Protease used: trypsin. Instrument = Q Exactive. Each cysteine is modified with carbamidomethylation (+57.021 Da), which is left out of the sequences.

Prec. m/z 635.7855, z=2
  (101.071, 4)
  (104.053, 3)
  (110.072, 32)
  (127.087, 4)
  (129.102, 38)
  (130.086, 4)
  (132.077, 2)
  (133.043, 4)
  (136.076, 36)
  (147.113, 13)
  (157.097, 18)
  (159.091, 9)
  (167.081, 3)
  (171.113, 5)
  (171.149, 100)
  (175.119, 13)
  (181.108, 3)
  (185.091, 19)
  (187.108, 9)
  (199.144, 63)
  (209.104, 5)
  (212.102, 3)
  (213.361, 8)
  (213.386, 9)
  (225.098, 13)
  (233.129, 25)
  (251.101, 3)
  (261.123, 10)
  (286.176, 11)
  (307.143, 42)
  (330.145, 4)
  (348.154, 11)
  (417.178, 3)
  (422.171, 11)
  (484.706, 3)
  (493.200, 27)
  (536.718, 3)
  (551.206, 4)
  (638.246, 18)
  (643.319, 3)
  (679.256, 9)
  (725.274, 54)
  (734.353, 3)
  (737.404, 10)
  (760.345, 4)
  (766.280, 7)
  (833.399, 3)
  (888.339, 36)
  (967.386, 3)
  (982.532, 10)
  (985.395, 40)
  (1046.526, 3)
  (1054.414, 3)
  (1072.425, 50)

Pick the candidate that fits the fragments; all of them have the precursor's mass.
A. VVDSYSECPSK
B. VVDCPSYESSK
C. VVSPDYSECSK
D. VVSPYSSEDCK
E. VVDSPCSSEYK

Pick D, VVSPYSSEDCK.

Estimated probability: 99%
Ions assigned: 129.10 y1-H2O, 130.09 y1-NH3, 133.04 imm(C(cam)), 136.08 imm(Y), 147.11 y1, 157.10 int(SP-CO), 167.08 int(SP-H2O), 171.15 a2, 185.09 int(SP), 187.11 int(VS), 199.14 b2, 233.13 int(PY-CO), 251.10 int(YS), 261.12 int(PY), 286.18 b3, 307.14 y2, 330.15 int(SPY-H2O), 348.15 int(SPY), 422.17 y3, 493.20 y8²⁺, 536.72 y9²⁺, 638.25 y5, 679.26 int(PYSSED), 725.27 y6, 888.34 y7, 967.39 y8-H2O, 985.40 y8, 1054.41 y9-H2O, 1072.43 y9